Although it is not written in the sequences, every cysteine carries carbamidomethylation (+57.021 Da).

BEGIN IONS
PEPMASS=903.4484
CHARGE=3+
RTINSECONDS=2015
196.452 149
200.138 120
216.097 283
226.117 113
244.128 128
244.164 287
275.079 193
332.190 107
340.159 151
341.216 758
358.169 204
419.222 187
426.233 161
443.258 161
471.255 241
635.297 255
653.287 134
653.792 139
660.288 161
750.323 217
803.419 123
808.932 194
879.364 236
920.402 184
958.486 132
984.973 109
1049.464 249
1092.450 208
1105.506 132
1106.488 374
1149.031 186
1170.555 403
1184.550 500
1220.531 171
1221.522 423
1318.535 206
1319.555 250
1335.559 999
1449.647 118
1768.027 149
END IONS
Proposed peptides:
1. RSAASTGSSDGDGRPPVSPVSPSGSAPPK: fairly confident
Mods: none
Chemical formula: C111H182N36O43
Intensity explained: 33%
Cleavages seen: 8 of 28
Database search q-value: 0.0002
From protein: Eukaryotic translation initiation factor 4B (EIF4B, A0A671XHA2)
Residues: 512-540
Neutral mass: 2707.323 Da
Explained peaks: y2 (244.164), y3 (341.216), y17 2+ (808.932), b10 (920.402), b12 (1092.450), b14 2+ (653.287), b21 2+ (984.973), b24 2+ (1105.506), b25 2+ (1149.031), b26 2+ (1184.550), int GSA (216.097), b14 2+ isotope (653.792)

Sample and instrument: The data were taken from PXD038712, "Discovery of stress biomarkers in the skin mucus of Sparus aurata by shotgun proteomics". Species sampled: Sparus aurata. The sample: material: skin mucus; treatment: hypoxia. Enzyme: trypsin. Spectra were acquired on Q Exactive.